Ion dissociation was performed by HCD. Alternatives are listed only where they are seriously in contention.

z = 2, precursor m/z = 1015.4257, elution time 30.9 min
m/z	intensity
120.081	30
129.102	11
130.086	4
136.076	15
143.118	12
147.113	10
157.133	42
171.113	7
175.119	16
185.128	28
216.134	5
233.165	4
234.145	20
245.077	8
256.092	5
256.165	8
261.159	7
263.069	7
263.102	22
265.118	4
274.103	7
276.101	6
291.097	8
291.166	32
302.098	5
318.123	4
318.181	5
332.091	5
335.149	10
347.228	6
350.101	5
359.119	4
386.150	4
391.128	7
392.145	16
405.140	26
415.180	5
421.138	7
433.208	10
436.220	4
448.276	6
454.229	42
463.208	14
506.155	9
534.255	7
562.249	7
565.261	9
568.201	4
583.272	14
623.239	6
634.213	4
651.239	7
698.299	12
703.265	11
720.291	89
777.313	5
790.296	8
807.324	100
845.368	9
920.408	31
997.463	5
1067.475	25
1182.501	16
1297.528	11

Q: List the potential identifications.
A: AIASDM[+15.9949]QDDFISPC[+57.0215]GAC[+57.0215]R (prob. 99%)

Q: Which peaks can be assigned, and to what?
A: imm. F = 120.081 | a2 = 157.133 | y1 = 175.119 | b2 = 185.128 | internal FI-CO = 233.165 | internal ASD-H2O = 256.092 | b3 = 256.165 | internal FI = 261.159 | internal DM[+15.9949] = 263.069 | internal DF = 263.102 | internal ASD = 274.103 | internal M[+15.9949]Q = 276.101 | y2-NH3 = 318.123 | internal SDM[+15.9949]-H2O = 332.091 | y2 = 335.149 | internal SDM[+15.9949] = 350.101 | internal QDD = 359.119 | internal PC[+57.0215]GA = 386.150 | internal DM[+15.9949]Q = 391.128 | internal ASDM[+15.9949] = 421.138 | y4 = 463.208 | internal DM[+15.9949]QD = 506.155 | y5 = 623.239 | y6-NH3 = 703.265 | y6 = 720.291 | y7-NH3 = 790.296 | y7 = 807.324 | y8 = 920.408 | y9 = 1067.475 | y10 = 1182.501 | y11 = 1297.528

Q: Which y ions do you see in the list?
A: y1, y2, y4, y5, y6, y7, y8, y9, y10 and y11.

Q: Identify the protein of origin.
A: Cytidine deaminase (CDA, P32320), residues 86 to 103.

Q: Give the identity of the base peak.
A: Assignment for m/z 807.324: y7, i.e. the last 7 residues (SPCGACR), charge 1+.